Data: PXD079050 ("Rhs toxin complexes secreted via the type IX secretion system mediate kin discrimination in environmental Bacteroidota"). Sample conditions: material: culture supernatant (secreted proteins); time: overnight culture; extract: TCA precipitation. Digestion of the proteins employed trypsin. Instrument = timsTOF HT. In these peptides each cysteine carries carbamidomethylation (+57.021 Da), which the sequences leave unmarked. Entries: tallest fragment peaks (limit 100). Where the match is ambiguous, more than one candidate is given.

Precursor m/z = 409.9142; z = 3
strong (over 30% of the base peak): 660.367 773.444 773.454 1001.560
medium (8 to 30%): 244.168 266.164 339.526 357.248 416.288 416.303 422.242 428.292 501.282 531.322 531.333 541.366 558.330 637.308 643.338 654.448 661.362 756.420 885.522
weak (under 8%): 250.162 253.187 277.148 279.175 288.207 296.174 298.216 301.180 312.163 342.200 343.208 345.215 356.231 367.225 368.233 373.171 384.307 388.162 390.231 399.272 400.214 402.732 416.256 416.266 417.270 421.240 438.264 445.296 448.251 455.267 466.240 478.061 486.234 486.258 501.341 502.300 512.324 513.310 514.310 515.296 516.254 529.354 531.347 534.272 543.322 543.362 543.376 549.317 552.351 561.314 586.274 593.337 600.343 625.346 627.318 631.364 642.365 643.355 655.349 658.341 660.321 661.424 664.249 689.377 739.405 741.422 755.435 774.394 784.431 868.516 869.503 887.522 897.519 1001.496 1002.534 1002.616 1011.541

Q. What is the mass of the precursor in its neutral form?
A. It is 1226.721 Da, since (m/z − 1.00728) × 3 gives that value.

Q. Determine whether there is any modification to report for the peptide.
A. None.

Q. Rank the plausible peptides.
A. IIDILEDKIR
Posterior probability: 99%

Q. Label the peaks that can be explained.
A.
| m/z | ion |
|---|---|
| 773.45 | y6 |
| 660.37 | y5 |
| 1001.56 | y8 |
| 643.34 | y5-17 |
| 756.42 | y6-17 |
| 501.28 | y8^2 |
| 416.30 | y3 |
| 531.32 | y4 |
| 266.16 | y4^2 |
| 869.50 | y7-17 |
| 486.26 | internal LEDK |
| 373.17 | internal EDK |
| 868.52 | y7-18 |
| 642.37 | y5-18 |
| 755.44 | y6-18 |
| 549.32 | y9-17^2 |
| 342.20 | b3 |
| 288.21 | y2 |
| 513.31 | y4-18 |
| 399.27 | y3-17 |

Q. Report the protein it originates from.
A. RNA-binding protein (D1632_12145, A0A3M7L6K9), residues 263 to 272 (shared; other genes: 1).